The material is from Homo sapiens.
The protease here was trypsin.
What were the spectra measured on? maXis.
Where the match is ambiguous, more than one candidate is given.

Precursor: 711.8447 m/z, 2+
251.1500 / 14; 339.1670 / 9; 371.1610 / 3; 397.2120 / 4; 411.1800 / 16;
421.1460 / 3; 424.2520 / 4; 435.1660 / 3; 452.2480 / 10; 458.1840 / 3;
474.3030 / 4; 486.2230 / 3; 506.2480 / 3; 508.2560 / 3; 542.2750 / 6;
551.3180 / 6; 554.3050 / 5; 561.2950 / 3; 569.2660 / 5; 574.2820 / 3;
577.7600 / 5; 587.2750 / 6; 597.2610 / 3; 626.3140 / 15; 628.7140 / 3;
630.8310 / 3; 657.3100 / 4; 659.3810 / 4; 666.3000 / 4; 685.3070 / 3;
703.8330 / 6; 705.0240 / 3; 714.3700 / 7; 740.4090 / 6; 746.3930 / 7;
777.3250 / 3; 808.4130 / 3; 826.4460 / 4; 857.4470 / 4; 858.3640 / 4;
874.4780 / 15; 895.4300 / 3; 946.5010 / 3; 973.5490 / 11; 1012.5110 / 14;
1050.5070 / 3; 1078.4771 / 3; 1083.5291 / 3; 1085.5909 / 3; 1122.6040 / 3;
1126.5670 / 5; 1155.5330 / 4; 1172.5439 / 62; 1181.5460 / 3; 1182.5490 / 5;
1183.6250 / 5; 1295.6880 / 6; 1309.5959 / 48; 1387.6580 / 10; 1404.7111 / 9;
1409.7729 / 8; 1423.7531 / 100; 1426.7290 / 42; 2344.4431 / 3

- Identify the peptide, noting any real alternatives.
  LHC(+57.02)WSLTQYSK (confidence 99%)

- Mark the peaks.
    397.2120 y3+
  626.3140 y5+
  1012.5110 y8+
  1172.5439 y9+
  1309.5959 y10+
  251.1500 b2+
  411.1800 b3+
  597.2610 b4+
  808.4130 y7-H2O+
  569.2660 a4+

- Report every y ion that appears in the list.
  y3, y5, y8, y9 and y10.

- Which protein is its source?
  Glycogenin-1 (GYG1, P46976), residues 87 to 97.

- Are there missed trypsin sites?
  Zero missed sites.